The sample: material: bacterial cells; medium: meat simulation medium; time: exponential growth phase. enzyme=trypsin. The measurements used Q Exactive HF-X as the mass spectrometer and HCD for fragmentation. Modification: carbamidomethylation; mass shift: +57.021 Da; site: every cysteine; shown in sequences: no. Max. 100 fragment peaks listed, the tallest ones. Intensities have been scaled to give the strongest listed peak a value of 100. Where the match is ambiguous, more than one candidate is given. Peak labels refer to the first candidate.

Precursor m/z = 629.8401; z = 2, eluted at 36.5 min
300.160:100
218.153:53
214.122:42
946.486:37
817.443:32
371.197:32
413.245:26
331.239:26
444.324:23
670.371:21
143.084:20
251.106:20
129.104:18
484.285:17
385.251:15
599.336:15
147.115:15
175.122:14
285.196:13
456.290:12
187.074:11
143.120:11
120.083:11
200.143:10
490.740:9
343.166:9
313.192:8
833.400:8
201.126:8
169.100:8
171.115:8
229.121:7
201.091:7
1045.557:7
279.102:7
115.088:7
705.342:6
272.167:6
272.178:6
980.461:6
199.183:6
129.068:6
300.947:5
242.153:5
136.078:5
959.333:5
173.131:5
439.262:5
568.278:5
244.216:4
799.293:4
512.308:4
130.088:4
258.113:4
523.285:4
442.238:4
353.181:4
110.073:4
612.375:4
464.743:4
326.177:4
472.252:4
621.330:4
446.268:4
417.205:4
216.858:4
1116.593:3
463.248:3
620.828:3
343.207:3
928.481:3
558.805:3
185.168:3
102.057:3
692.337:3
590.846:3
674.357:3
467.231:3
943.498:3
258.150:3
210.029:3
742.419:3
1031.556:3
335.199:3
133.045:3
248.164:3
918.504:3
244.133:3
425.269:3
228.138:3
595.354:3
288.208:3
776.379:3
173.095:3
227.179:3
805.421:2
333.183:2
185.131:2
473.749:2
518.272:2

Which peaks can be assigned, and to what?
175.122 is y1 +R, 288.208 is y2 +I, 425.269 is y3 +H, 512.308 is y4 +S, 599.336 is y5 +S, 670.371 is y6 +A, 817.443 is y7 +F, 946.486 is y8 +E, 473.749 is y8++, 1045.557 is y9 +V, 523.285 is y9++, 1116.593 is y10 +A, 558.805 is y10++, 143.084 is b2 +AA, 214.122 is b3 +A, 313.192 is b4 +V, 442.238 is b5 +E, 928.481 is y8-H2O, 464.743 is y8-H2O++, 115.088 is a2, 285.196 is a4, 620.828 is parent-H2O++, 621.330 is parent-NH3++, 242.153 is internal-AAV, 300.160 is internal-AVE, 371.197 is internal-AAVE, 102.057 is imm. E, 110.073 is imm. H, 120.083 is imm. F

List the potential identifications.
AAAVEFASSHIR
ID confidence: very strong
Another precursor seems to contribute: DYFGAHTYER, 2+, precursor 629.79. Ions: 279.102 is b2, 467.231 is y3, 568.278 is y4, 705.342 is y5, 776.379 is y6, 833.400 is y7